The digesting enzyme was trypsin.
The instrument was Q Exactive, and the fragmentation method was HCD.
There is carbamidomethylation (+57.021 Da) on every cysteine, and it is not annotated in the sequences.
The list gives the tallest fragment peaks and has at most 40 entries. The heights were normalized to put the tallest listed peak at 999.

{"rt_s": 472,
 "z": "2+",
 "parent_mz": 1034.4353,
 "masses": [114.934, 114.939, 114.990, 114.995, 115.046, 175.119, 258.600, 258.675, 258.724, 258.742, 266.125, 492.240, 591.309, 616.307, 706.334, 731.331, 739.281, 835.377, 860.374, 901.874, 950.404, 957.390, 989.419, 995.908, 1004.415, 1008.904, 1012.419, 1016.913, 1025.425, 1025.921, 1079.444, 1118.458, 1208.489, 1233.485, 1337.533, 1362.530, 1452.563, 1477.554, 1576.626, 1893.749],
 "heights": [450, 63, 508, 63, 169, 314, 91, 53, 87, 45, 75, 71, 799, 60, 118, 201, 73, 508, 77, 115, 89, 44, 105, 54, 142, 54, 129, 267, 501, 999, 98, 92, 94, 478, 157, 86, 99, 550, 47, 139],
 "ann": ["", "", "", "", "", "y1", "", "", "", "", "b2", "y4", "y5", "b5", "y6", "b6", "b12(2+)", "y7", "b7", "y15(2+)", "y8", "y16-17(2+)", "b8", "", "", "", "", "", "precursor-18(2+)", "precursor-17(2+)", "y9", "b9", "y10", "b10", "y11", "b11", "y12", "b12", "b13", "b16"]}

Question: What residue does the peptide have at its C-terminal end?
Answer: R, that is, arginine.

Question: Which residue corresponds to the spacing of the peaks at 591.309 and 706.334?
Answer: Taking the difference yields 115.025, in agreement with aspartate (D), residue mass 115.027.

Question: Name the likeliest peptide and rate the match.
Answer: HQGHRDEEEDEDVSTER 0.99

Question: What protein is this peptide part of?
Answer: Sarcoplasmic reticulum histidine-rich calcium-binding protein (HRC, P23327), residues 345 to 361.

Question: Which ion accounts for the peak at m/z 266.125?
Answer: You are looking at b2 at m/z 266.125, which corresponds to the first 2 residues (HQ), charge 1+.

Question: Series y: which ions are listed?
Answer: y1, y4, y5, y6, y7, y8, y9, y10, y11, y12 and y15.